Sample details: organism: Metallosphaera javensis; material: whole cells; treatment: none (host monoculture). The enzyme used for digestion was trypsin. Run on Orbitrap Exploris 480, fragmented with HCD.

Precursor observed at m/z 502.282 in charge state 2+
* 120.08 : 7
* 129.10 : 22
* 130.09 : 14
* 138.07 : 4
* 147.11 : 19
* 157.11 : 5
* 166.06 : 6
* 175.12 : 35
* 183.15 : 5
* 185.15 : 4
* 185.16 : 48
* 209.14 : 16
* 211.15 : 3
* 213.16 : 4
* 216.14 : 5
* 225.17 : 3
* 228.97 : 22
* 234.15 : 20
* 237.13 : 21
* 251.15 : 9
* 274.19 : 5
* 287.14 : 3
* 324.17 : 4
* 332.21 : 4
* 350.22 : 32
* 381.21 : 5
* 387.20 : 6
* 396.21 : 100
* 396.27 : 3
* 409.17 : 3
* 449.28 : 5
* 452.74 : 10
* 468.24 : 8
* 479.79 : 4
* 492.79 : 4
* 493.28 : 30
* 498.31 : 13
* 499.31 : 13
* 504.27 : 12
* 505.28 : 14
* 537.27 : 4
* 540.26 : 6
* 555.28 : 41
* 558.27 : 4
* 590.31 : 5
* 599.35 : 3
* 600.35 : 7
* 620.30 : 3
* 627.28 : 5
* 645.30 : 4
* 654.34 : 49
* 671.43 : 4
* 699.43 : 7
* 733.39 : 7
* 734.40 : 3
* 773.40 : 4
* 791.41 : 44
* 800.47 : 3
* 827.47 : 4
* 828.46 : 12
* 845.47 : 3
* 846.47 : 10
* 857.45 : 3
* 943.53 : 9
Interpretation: VIHVSSFSK, probability 99%
Formula: C46H74N12O13; Intensity explained: 68%; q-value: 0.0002; Stretches of unproven order: none
Fragment ions:
| m/z | ion |
|---|---|
| 120.08 | imm F |
| 129.10 | y1-H2O |
| 130.09 | y1-NH3 |
| 147.11 | y1 |
| 185.16 | a2 |
| 209.14 | int HV-CO |
| 213.16 | b2 |
| 216.14 | y2-H2O |
| 234.15 | y2 |
| 237.13 | int HV |
| 251.15 | int IH |
| 324.17 | int HVS |
| 332.21 | b3-H2O |
| 350.22 | b3 |
| 381.21 | y3 |
| 387.20 | y7-H2O^2 |
| 396.21 | y7^2 |
| 409.17 | int SSFS |
| 449.28 | b4 |
| 452.74 | y8^2 |
| 468.24 | y4 |
| 493.28 | p-H2O^2 |
| 537.27 | y5-H2O |
| 555.28 | y5 |
| 654.34 | y6 |
| 773.40 | y7-H2O |
| 791.41 | y7 |
| 857.45 | b8 |